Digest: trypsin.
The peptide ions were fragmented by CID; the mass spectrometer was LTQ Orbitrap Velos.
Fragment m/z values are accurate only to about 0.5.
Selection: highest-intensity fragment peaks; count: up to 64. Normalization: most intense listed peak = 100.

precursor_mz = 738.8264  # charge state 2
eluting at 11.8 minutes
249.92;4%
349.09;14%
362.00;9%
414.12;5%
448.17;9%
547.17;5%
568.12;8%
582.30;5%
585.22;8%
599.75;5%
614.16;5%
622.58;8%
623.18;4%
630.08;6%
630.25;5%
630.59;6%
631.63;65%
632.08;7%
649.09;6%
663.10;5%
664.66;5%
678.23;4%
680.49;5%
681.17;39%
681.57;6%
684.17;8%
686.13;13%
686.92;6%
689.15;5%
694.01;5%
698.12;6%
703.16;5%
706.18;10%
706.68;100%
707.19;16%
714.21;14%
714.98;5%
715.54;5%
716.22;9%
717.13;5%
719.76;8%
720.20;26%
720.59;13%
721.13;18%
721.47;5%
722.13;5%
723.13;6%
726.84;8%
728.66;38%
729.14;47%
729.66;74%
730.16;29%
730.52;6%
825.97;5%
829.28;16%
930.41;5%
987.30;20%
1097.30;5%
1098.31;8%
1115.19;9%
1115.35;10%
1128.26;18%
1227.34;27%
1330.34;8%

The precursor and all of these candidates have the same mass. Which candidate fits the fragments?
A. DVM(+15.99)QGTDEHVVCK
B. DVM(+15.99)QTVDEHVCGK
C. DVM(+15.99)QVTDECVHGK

Option A, DVM(+15.99)QGTDEHVVCK. Count of matched b and y ions: 17 for A, 6 for B and 6 for C.

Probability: 0.99
Ions assigned:
- precursor-H2O^2, 729.66
- y11^2, 631.63
- y12^2, 681.17
- b11, 1227.34
- y9, 987.30
- b10, 1128.26
- y7, 829.28
- y6, 714.21
- y3, 349.09
- y10, 1115.35
- b3, 362.00
- y4, 448.17
- y11-H2O^2, 622.58
- y10-NH3, 1098.31
- y5-NH3, 568.12
- b12, 1330.34
- y5, 585.22
- b6-H2O, 630.08
- y10-H2O, 1097.30
- y8, 930.41
- b5, 547.17
- y2, 249.92